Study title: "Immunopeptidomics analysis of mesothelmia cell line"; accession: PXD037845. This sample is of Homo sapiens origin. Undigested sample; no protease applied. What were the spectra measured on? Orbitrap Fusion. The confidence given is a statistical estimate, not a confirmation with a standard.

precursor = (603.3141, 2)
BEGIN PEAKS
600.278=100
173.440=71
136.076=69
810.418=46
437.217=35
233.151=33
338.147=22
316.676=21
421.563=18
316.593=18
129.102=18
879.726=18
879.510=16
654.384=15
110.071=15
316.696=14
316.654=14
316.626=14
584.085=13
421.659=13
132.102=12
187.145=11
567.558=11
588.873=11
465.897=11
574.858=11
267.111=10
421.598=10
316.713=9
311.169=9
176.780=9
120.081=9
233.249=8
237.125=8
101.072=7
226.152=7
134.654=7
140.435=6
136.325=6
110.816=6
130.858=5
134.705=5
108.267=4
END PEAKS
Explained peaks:
| m/z | ion |
|---|---|
| 132.102 | y1 |
| 233.151 | y2 |
| 267.111 | b2 |
| 338.147 | b3 |
| 437.217 | b4 |
| 600.278 | b5 |
| 810.418 | b7 |
| 110.071 | Imm-H |
| 136.076 | Imm-Y |
Peptide matches:
1) HEAVYPLYTI (confidence 0.99)
PTMs: none
Share of listed intensity explained: 44%
Cleavages seen: 7 of 9
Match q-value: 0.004
Taxon: Homo sapiens
Neutral mass: 1204.614 Da